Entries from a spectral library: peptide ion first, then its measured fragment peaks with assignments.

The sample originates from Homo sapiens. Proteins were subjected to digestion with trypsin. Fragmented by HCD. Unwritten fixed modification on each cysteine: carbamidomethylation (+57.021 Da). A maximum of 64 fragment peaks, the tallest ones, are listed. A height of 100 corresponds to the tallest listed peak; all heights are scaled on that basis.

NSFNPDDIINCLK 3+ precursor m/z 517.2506
102.056 <30>, 104.053 <8>, 120.081 <98> (immonium F), 129.066 <9>, 129.103 <39> (y1-H2O),
130.065 <8>, 130.087 <26> (y1-NH3), 136.076 <57>, 145.061 <11>, 147.113 <53> (y1),
157.061 <7>, 174.087 <16> (a2), 186.124 <7>, 187.144 <10>, 199.072 <8>,
199.181 <15> (int II-CO), 201.124 <30> (int DI-CO), 202.083 <27> (b2), 207.113 <8>, 213.087 <22> (int PD),
215.139 <6>, 217.082 <11>, 227.177 <8> (int II), 228.135 <12> (int IN), 229.119 <12> (int DI),
245.077 <9>, 251.103 <10>, 260.197 <15> (y2), 262.118 <11> (int FN), 262.141 <9>,
275.081 <18> (int NC), 297.157 <12>, 304.129 <8>, 310.105 <8>, 324.184 <7> (y5^2),
328.115 <34> (int PDD), 331.140 <8> (b3-H2O), 349.152 <24> (b3), 388.165 <24> (int INC), 395.193 <10>,
396.151 <13>, 414.163 <8>, 420.231 <22> (y3), 442.158 <17> (int NPDD), 445.182 <12> (b4-H2O),
446.168 <9> (b4-NH3), 463.194 <33> (b4), 473.260 <8>, 482.266 <17>, 531.799 <20>,
534.271 <84> (y4), 544.273 <8> (y9^2), 589.316 <9>, 613.329 <7>, 617.965 <10>,
647.356 <100> (y5), 708.358 <8>, 718.334 <9>, 760.434 <11> (y6), 790.296 <15> (b7),
834.483 <7>, 875.468 <23> (y7), 963.514 <8>, 990.484 <8>
Probability: 0.99

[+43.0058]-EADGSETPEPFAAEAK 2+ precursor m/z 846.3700
120.081 <16> (immonium F), 129.102 <35> (y1-H2O), 130.086 <4> (y1-NH3), 145.060 <25> (a1), 147.113 <18> (y1),
155.045 <4>, 173.056 <100> (b1), 175.119 <22>, 199.071 <14>, 213.088 <5>,
218.149 <21> (y2), 226.083 <9> (b2-H2O), 227.102 <17> (int PE), 244.093 <25> (b2), 244.165 <6>,
245.128 <7> (int PF), 260.086 <4> (int DGS), 270.107 <5>, 285.121 <4>, 298.103 <5>,
300.121 <4>, 313.113 <18>, 314.101 <5>, 316.165 <18> (int PFA), 329.180 <13> (y3-H2O),
331.126 <6> (a3), 341.109 <8> (b3-H2O), 347.194 <9> (y3), 359.121 <6> (b3), 371.118 <6>,
387.203 <9> (int PFAA), 396.150 <6>, 416.142 <17> (b4), 418.232 <24> (y4), 424.151 <4>,
442.158 <7>, 485.166 <7> (b5-H2O), 488.253 <6>, 489.267 <16> (y5), 516.246 <16> (int PFAAE),
539.340 <4>, 542.272 <5>, 543.204 <4>, 561.221 <5>, 587.291 <13>,
590.818 <5>, 613.307 <6>, 733.388 <69> (y7), 742.341 <6>, 782.382 <7>,
795.810 <5>, 813.391 <6>, 843.396 <5>, 862.400 <7>, 873.476 <8>,
959.482 <75> (y9), 986.559 <5>, 991.491 <5>, 1052.538 <6>, 1060.532 <30> (y10),
1099.556 <8>, 1180.611 <5>, 1189.578 <6> (y11), 1313.137 <5>
Probability: 0.99